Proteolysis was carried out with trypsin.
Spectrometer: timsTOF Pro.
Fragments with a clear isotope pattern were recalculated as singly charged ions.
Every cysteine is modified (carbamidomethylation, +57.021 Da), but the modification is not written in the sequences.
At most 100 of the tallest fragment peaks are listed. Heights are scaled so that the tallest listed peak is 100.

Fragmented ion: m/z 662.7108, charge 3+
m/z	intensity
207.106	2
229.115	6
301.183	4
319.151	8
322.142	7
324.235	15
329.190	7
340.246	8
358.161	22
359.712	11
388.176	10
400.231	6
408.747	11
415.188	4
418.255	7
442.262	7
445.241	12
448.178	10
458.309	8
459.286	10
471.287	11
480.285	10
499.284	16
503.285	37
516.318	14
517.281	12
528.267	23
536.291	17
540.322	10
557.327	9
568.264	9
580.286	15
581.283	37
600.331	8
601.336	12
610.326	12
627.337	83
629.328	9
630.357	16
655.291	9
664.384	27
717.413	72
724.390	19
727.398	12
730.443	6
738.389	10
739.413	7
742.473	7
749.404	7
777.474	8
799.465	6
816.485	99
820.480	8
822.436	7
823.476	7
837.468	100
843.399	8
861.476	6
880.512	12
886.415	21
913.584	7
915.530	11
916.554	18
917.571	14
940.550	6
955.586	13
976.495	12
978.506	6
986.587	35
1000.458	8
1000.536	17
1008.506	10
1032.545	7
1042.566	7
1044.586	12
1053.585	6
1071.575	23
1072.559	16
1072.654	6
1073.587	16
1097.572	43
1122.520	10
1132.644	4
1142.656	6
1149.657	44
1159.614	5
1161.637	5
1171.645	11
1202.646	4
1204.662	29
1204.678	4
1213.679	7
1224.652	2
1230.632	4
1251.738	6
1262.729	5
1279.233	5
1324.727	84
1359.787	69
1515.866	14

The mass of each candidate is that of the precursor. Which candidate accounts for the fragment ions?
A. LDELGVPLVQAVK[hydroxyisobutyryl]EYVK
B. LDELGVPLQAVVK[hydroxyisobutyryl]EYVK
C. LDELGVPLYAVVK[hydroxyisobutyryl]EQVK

LDELGVPLYAVVK[hydroxyisobutyryl]EQVK, listed as C.

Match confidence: fairly confident
Peaks accounted for: 503.285: y_4; 717.413: y_5; 816.485: y_6; 408.747: y_6²⁺; 986.587: y_8; 1149.657: y_9; 1262.729: y_10; 1359.787: y_11; 1515.866: y_13; 229.115: b_2; 358.161: b_3; 528.267: b_5; 627.337: b_6; 724.390: b_7; 837.468: b_8; 1000.536: b_9; 1071.575: b_10; 799.465: y_6-NH3; 400.231: y_6-NH3²⁺; 1132.644: y_9-NH3